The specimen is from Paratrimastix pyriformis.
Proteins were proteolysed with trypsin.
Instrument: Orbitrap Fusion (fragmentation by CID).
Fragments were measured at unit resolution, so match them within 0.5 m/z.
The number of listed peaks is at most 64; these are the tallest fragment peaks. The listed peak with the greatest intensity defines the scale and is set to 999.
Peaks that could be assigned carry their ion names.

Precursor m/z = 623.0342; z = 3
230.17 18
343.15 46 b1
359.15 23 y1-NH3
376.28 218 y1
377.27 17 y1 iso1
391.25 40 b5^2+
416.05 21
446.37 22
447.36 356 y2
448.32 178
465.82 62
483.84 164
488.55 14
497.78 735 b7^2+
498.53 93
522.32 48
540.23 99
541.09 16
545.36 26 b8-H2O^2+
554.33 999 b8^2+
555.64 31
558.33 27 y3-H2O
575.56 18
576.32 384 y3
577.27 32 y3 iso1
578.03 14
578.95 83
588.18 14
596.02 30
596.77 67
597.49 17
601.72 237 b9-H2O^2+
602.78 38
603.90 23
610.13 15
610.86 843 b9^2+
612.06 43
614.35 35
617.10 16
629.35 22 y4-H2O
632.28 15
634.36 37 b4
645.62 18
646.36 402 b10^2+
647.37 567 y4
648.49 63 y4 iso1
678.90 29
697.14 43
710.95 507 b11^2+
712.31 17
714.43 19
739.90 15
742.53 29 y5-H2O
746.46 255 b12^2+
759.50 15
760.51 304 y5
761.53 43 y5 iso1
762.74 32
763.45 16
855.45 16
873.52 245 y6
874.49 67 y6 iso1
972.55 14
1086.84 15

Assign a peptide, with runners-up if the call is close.
1. (tmt)-LPGHM(ox)NVLLAEAK(tmt)	almost certain, 99%

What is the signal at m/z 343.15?
For m/z 343.15, the assignment is b1: the first residue (L), charge 1+.